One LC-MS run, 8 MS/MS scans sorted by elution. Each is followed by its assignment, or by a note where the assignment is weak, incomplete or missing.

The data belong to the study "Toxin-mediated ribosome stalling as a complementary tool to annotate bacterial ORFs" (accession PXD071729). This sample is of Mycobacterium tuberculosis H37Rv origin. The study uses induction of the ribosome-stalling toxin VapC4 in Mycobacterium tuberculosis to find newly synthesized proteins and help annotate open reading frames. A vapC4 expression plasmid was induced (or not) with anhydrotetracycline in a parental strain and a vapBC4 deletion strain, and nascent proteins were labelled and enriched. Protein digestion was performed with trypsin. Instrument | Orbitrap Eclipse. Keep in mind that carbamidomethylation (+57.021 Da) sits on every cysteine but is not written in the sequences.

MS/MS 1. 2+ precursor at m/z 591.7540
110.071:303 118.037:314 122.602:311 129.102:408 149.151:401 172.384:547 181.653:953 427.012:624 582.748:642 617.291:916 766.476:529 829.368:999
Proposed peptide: HSEPDDEPTR
Chance of being right: 0.60
Alternative assignments: none in contention
Ions assigned:
829.368 y7
617.291 y5
582.748 parent-H2O++
110.071 immonium H

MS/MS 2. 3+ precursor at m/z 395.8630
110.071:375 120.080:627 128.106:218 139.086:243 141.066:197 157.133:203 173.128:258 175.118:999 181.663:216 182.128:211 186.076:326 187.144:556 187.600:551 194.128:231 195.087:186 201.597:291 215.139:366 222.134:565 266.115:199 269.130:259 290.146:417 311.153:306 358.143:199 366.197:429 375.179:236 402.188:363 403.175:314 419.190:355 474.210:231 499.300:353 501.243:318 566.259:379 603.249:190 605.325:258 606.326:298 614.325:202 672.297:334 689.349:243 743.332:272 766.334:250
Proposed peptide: VTLEAGEDHSK
Chance of being right: 0.60
Alternative assignments: none in contention
Ions assigned:
110.071 immonium H
672.297 y6
743.332 y7
173.128 a2

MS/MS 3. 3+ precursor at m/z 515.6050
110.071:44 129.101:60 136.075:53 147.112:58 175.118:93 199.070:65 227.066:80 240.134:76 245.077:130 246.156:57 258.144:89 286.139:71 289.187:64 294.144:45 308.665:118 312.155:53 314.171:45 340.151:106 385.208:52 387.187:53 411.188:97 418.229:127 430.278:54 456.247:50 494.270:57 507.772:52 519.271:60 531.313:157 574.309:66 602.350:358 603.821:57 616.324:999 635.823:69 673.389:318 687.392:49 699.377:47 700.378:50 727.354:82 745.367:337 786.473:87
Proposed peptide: VRNFGIM[Oxidation]AHIDAGK
Chance of being right: 0.90
Alternative assignments: none in contention
Formula: C67H109N21O19S
Monoisotopic mass: 1543.7929 Da
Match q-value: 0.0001
Taxon: Mycobacterium tuberculosis
Ions assigned:
258.144 y3-NH3
635.823 b11++
574.309 b5
129.101 y1-H2O
147.112 y1
494.270 parent-CH4SO+++
312.155 y6-NH3++
687.392 b6
110.071 immonium H
Another precursor seems to contribute: EDLAAIEAAK (2+, m/z 515.77): b2 245.077, y3 289.187, y4 418.229, y5 531.313, y6 602.350, y7 673.389, y8 786.473

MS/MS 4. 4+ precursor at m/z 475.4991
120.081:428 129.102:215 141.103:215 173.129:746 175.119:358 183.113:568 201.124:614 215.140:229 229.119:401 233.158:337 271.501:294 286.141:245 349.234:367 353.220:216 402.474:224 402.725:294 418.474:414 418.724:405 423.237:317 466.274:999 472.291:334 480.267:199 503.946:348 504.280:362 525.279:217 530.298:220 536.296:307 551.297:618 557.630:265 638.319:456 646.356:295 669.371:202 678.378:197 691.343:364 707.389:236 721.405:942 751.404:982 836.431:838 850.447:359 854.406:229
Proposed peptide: LDPAM[Oxidation]TVLDDDRRPLR
Chance of being right: 0.90
Alternative assignments: none in contention
Formula: C79H135N25O27S
Monoisotopic mass: 1897.9680 Da
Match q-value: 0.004
Taxon: Mycobacterium tuberculosis
Ions assigned:
201.124 a2
418.474 y14++++
418.724 y14++++ 13C
229.119 b2
349.234 y5++
175.119 y1
233.158 y5+++
271.501 y6+++
557.630 y14+++
525.279 y13+++
669.371 y11-H2O++
678.378 y11++
Another precursor seems to contribute: LDGLQFTR (2+, m/z 475.26): b3 286.141, y3 423.237, y4 551.297, y6 721.405, y7 836.431

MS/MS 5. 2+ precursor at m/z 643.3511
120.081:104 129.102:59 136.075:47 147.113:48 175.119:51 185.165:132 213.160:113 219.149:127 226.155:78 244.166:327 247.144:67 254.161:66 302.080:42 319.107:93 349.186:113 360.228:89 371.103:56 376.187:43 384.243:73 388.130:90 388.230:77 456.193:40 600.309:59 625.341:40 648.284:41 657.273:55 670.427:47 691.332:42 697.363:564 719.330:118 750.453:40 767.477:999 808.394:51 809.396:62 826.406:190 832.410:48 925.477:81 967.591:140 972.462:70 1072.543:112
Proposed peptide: NGM[Oxidation]SIPPALTLR
Chance of being right: 0.90
Alternative assignments: none in contention
Formula: C55H96N16O17S
Monoisotopic mass: 1284.6860 Da
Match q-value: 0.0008
Taxon: Mycobacterium tuberculosis
Ions assigned:
767.477 y7
967.591 y9
319.107 b3
388.130 b4-H2O
384.243 y7++
175.119 y1
670.427 y6
302.080 b3-NH3
750.453 y7-NH3
Another precursor seems to contribute: LVFVEPPDAAAR (2+, m/z 642.85): b2 213.160, b3 360.228, y4 388.230, y6 600.309, y7 697.363, y8 826.406, y9 925.477, y10 1072.543

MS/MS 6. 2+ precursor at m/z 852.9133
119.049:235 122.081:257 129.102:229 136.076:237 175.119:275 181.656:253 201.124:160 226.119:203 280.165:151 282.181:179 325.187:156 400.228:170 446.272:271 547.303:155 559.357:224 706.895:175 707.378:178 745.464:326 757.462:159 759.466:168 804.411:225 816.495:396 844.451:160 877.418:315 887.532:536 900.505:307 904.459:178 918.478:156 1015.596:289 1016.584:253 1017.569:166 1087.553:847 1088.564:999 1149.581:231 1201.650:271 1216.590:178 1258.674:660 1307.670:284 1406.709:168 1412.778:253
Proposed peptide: EPVYEPLSGADFPAGR
Chance of being right: 0.90
Alternative assignments: none in contention
Formula: C77H113N19O25
Monoisotopic mass: 1703.8155 Da
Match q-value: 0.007
Taxon: Mycobacterium tuberculosis
Ions assigned:
1088.564 y11 13C
1087.553 y11
877.418 y9
175.119 y1
136.076 immonium Y
1216.590 y12
400.228 y4
547.303 y5

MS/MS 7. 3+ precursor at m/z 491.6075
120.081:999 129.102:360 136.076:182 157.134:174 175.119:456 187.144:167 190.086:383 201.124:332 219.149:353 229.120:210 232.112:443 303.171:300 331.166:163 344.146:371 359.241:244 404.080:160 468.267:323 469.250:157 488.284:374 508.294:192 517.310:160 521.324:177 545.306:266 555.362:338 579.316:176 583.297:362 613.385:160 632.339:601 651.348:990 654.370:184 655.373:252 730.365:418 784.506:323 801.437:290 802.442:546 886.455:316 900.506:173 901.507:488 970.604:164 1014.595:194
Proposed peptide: GVNVLASTVSGAIER
Chance of being right: 0.90
Alternative assignments: none in contention
Formula: C62H109N19O22
Monoisotopic mass: 1471.7995 Da
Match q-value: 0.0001
Taxon: Mycobacterium tuberculosis
Ions assigned:
632.339 y6
175.119 y1
488.284 y4
129.102 a2
545.306 y5
Another precursor seems to contribute: IDDIIVFHQLTR (3+, m/z 490.61): b2 229.120, b3 344.146, y4 517.310, y5 654.370, y6 801.437, y7 900.506

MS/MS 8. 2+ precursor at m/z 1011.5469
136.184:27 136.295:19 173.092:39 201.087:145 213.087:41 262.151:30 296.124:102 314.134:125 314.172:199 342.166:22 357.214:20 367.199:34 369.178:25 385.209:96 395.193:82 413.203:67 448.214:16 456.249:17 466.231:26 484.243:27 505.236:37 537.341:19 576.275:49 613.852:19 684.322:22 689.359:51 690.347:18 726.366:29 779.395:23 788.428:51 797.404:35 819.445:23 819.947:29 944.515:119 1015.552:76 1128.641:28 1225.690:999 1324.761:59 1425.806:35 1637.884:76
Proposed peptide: AELAPDTVPLAGVVLAGGESR
Chance of being right: 0.99
Alternative assignments: none in contention
Formula: C88H148N24O30
Monoisotopic mass: 2021.0793 Da
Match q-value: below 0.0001
Taxon: Mycobacterium tuberculosis
Ions assigned:
1225.690 y13
314.172 b3
201.087 b2
314.134 int(PDT)
944.515 y10
296.124 int(PDT-H2O)
385.209 b4
1015.552 y11
1637.884 y17
413.203 int(PDTV)
1324.761 y14
788.428 y8
689.359 y7
576.275 y6
213.087 int(PD)
173.092 a2
505.236 y5
797.404 b8
1425.806 y15
367.199 b4-H2O
262.151 y2
819.947 y17++ 13C
1128.641 y12
779.395 b8-H2O
819.445 y17++
357.214 a4
537.341 int(PLAGVV)
448.214 y4